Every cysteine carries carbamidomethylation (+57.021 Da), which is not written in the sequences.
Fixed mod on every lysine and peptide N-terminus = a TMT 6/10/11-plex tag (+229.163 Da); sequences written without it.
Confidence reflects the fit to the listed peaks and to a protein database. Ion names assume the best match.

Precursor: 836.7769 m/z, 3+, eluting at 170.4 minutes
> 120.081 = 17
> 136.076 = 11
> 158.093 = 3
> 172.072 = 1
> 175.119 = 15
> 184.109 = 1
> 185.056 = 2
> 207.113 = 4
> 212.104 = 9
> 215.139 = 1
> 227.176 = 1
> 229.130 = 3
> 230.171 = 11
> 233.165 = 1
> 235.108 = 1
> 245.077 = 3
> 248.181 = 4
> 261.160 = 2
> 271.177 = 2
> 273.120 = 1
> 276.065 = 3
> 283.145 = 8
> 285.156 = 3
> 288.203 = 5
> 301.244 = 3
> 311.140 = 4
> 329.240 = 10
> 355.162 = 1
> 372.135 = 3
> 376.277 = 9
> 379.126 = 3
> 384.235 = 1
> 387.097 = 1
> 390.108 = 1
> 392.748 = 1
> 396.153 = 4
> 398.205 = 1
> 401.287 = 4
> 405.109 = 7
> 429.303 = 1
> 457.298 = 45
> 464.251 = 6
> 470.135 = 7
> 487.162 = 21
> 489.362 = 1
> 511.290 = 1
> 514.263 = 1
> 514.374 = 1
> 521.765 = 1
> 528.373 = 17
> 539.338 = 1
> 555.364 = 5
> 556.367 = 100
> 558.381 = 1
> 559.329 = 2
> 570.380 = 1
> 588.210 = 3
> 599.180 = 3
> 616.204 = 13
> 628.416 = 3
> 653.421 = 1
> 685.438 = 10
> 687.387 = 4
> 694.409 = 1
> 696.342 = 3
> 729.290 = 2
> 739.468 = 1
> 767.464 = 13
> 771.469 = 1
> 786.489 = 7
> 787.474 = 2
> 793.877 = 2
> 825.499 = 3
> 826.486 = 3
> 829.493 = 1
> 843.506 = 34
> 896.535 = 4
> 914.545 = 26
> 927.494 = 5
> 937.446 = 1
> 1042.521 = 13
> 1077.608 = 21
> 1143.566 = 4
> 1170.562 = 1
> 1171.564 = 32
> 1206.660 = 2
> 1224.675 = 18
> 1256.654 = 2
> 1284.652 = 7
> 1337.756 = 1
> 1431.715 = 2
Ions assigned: y1 (175.119) | y2 (288.203) | y3 (401.287) | y4 (514.374) | y5 (628.416) | y6 (685.438) | y7 (786.489) | y8 (843.506) | y9 (914.545) | y10 (1077.608) | y11 (1224.675) | y12 (1337.756) | b1 (329.240) | b2 (457.298) | b3 (556.367) | b4 (653.421) | b5 (767.464) | b6 (927.494) | b7 (1042.521) | b8 (1171.564) | b9 (1284.652) | b10 (1431.715) | y1-NH3 (158.093) | y2-NH3 (271.177) | y8-H2O (825.499) | y8-NH3 (826.486) | y9-H2O (896.535) | y11-H2O (1206.660) | b3-NH3 (539.338) | a1 (301.244) | a2 (429.303) | a3 (528.373) | a5 (739.468) | a8 (1143.566) | a9 (1256.654) | internal GN (172.072) | internal PN-CO (184.109) | internal YA-CO (207.113) | internal PN (212.104) | internal LL (227.176) | internal IF-CO (233.165) | internal YA (235.108) | internal DE (245.077) | internal IF (261.160) | internal TGN (273.120) | internal CD (276.065) | internal FY-CO (283.145) | internal GNL (285.156) | internal FY (311.140) | internal PNC (372.135) | internal CDE-H2O (387.097) | internal NCD (390.108) | internal CDE (405.109) | internal PNCD (487.162) | internal PNCDE (616.204) | internal PNCDEI (729.290) | immonium F (120.081) | immonium Y (136.076) | whole tag (230.171)
Suggested sequence: VQVPNCDEIFYAGTGNLLLR
Confidence in the match: very strong, 99%
Mods: only the fixed ones
Elemental formula: C109[13C]4H179N28[15N]O33S
Calculated mass: 2507.3045 Da
Precursor error: +1.7 ppm
Bond coverage: 19 of 19
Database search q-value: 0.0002
Source protein: Coatomer subunit alpha (COPA, P53621)
Position in protein: 448-467
Protein's organism: Homo sapiens
Precursor neutral mass: 2507.309 Da

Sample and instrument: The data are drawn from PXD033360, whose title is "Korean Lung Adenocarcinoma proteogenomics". Source organism: Homo sapiens. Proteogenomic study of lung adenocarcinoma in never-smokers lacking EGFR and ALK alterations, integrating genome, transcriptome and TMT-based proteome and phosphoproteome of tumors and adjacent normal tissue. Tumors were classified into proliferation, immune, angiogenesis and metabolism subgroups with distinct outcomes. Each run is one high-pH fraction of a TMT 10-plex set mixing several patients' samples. The sample: material: lung tissue; clinical group: never-smoker lung adenocarcinoma without EGFR or ALK alteration; extract: tryptic peptides, high-pH reversed-phase fraction, global proteome; fraction: 4. Digest: trypsin. How were the spectra acquired? On Q Exactive, using HCD.